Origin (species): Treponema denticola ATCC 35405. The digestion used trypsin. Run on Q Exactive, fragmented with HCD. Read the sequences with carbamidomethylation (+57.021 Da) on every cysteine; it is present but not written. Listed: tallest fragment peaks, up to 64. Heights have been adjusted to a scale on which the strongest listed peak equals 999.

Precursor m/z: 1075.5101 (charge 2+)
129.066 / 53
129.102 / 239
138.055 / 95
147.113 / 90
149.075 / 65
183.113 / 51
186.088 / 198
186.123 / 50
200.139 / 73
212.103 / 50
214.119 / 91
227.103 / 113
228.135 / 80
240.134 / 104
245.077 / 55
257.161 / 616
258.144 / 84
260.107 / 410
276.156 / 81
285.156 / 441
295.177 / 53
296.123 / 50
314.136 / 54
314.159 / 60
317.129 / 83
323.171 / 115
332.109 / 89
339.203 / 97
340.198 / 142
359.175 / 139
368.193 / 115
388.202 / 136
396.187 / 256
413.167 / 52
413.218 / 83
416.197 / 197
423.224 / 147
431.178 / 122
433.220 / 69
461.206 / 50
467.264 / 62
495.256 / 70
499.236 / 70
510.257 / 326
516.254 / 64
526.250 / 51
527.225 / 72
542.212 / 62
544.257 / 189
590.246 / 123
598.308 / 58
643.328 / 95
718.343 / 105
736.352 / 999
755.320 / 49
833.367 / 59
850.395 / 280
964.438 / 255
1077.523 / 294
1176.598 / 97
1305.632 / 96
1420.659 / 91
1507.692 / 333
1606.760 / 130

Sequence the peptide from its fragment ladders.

The precursor at m/z 1075.5101, charge 2+, has a neutral mass of 2149.006 Da.

From the C-terminus, the y series, with water plus one proton (19.018) as its origin:
y1 147.113: +128.095 = K
y2 276.156: +129.043 = E
y3 423.224: +147.068 = F
y4 510.257: +87.033 = S
y6 736.352: +226.095 = a gap (could be E + P, in either order)
y7 850.395: +114.043 = N
y8 964.438: +114.043 = N
y9 1077.523: +113.085 = L/I
y10 1176.598: +99.075 = V
y11 1305.632: +129.034 = E
y12 1420.659: +115.027 = D
y13 1507.692: +87.033 = S
y14 1606.760: +99.068 = V
From the last y ion to the intact peptide (MH+): 543.25 = an unassigned stretch

b ladder, read from the N-terminal end, beginning with a proton (1.007):
b(n) 129.066: +128.059 = a gap (could be Q, or A + G, in either order)
b(n) 186.088: +57.022 = G
b(n) 285.156: +99.068 = V
b(n) 416.197: +131.041 = M
b(n) 544.257: +128.060 = Q
b(n) 643.328: +99.071 = V

Partial sequence: [128.059]GVMQVSDEVLNN[226.095]SFEK. Each L may be isoleucine.

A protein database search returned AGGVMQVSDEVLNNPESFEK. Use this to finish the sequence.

Gap 128.059 -> AG (128.059)
Gap 226.095 -> PE (226.095)
Its calculated mass is 2149.000 Da, and the precursor gives 2149.006.

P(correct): 99%
Interpreted peaks: b2 at 129.066 | y1-18 at 129.102 | y1 at 147.113 | b3 at 186.088 | int(QV-28) at 200.139 | int(NP) at 212.103 | int(GGV) at 214.119 | int(PE) at 227.103 | int(QV) at 228.135 | int(DE) at 245.077 | a4 at 257.161 | y2-18 at 258.144 | int(MQ) at 260.107 | y2 at 276.156 | b4 at 285.156 | int(PES-18) at 296.123 | int(PES) at 314.136 | int(SDE) at 332.109 | int(VMQ) at 359.175 | a5 at 388.202 | b5 at 416.197 | y3 at 423.224 | int(VSDE) at 431.178 | int(PESF) at 461.206 | y4 at 510.257 | b6-18 at 526.250 | b6-17 at 527.225 | b6 at 544.257 | int(PESFE) at 590.246 | b7 at 643.328 | y6-18 at 718.343 | y6 at 736.352 | y7-17 at 833.367 | y7 at 850.395 | y8 at 964.438 | y9 at 1077.523 | y10 at 1176.598 | y11 at 1305.632 | y12 at 1420.659 | y13 at 1507.692 | y14 at 1606.760